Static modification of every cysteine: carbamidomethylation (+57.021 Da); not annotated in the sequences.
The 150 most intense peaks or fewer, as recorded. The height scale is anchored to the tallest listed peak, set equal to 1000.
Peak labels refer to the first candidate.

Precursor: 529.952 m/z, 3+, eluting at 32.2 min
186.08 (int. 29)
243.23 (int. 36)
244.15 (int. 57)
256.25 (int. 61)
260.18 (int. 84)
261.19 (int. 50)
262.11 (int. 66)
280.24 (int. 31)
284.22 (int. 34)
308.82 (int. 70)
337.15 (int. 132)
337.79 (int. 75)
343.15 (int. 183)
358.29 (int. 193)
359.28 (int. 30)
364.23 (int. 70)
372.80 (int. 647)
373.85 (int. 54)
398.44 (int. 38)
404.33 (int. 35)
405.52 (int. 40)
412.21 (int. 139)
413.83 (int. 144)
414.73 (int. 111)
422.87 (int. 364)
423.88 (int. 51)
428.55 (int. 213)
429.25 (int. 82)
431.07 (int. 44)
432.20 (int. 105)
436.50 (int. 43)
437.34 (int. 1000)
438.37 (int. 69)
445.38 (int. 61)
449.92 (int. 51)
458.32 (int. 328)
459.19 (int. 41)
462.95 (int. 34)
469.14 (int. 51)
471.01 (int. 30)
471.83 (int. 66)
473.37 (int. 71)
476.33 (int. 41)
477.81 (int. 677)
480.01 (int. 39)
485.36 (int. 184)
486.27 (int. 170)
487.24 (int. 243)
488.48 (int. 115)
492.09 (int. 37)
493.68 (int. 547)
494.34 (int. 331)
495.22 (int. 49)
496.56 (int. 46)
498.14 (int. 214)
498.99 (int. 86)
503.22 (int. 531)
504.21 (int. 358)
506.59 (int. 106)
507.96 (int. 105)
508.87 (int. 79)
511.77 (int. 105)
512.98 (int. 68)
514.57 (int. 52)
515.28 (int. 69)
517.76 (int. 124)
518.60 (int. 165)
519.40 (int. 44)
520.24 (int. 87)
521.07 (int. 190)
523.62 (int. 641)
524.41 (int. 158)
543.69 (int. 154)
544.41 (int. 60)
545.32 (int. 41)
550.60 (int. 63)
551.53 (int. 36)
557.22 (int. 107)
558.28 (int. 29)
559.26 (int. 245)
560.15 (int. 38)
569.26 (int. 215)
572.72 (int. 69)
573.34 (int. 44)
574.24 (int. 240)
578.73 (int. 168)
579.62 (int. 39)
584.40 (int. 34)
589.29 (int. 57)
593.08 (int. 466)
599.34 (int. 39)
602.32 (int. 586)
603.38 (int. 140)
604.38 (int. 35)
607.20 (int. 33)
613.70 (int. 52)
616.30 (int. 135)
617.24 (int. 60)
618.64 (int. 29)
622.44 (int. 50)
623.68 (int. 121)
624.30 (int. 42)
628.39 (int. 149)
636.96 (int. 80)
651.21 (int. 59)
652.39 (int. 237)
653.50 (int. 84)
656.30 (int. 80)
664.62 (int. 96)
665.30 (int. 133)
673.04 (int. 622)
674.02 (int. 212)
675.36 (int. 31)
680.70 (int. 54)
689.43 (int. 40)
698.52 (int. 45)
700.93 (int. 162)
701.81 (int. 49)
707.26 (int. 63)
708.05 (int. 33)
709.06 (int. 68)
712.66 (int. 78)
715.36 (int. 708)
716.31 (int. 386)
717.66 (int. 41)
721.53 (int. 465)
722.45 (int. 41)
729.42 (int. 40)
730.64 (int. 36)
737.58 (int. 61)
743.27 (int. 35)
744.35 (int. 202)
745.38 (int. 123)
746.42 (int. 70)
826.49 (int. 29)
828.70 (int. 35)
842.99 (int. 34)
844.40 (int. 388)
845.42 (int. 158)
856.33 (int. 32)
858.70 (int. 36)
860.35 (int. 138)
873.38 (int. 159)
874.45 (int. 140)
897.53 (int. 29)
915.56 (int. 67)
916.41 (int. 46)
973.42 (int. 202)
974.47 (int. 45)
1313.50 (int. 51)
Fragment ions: 260.18 y2 +LK | 602.32 y5 +NDL | 715.36 y6 +L | 358.29 y6++ | 844.40 y7 +E | 422.87 y7++ | 458.32 y8++ +A | 515.28 y9++ +N | 624.30 y11++ +AF | 673.04 y12++ +P | 244.15 b2 +KD | 412.21 b4 +PA | 559.26 b5 +F | 337.15 b6++ +N | 744.35 b7 +A | 372.80 b7++ | 873.38 b8 +E | 437.34 b8++ | 493.68 b9++ +L | 665.30 b12++ +NDL | 721.53 b13++ +L | 413.83 y7-H2O++ | 560.15 b5 13C | 603.38 y5 13C | 716.31 y6 13C | 745.38 b7 13C | 845.42 y7 13C
Proposed peptides:
  KDPAFNAELNDLLK: near certain, 99%
Mods: none | Formula: C71H114N18O23 | Calculated monoisotopic mass: 1586.8304 Da | Share of listed intensity explained: 40% | Bonds covered: 10 of 13 | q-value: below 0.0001 | Source protein: Tryptophan synthase beta chain (trpB, A0ABT5UJV6) | Species: Eubacterium limosum | Measured neutral mass: 1586.834 Da

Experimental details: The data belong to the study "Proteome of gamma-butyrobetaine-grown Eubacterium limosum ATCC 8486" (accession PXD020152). The sample material stems from Eubacterium limosum. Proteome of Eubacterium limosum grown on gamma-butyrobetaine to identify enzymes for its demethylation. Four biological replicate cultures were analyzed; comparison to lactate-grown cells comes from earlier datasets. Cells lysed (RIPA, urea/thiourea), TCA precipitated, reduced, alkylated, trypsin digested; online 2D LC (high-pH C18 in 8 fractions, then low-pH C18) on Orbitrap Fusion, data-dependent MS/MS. Sample conditions: strain: ATCC 8486; genome: CP019962.1; material: cells; treatment: gamma-butyrobetaine as growth substrate; dose: 50 mM; medium: defined anaerobic low salt medium. The protease here was trypsin. Instrument used: Orbitrap Fusion. Low-resolution MS/MS; allow 0.5 m/z on fragment masses.